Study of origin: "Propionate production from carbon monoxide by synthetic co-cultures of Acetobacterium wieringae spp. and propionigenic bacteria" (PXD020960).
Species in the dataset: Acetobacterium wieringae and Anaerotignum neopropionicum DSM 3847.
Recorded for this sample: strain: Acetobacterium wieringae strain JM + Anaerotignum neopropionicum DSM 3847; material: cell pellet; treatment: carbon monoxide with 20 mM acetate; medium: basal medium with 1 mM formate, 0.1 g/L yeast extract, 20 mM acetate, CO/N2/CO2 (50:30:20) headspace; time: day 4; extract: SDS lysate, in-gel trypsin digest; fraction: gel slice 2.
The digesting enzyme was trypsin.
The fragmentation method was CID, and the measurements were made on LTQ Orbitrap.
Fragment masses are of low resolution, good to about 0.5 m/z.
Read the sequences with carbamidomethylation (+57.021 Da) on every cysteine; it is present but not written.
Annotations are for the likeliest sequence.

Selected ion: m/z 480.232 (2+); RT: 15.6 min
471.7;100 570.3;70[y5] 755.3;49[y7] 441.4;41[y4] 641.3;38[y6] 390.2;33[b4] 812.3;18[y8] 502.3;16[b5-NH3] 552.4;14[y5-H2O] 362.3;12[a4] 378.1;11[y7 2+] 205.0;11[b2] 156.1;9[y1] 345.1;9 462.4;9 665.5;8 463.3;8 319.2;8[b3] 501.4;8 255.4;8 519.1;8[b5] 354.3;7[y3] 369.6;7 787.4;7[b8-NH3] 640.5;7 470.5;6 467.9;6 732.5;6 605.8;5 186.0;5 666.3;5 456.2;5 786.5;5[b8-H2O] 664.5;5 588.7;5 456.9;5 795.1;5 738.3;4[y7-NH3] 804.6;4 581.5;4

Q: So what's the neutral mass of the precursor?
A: Take the m/z, subtract 1.00728, multiply what remains by 2, and you get 958.449 Da.

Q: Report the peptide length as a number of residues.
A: It contains 9 residues.

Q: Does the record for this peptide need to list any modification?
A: No, none to report.

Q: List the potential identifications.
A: FGNAESVVH, confident, 99%

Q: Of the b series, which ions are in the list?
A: b2, b3, b4 and b5.

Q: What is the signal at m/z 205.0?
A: The ion at m/z 205.0 is b2, corresponding to the first 2 residues (FG), charge 1+.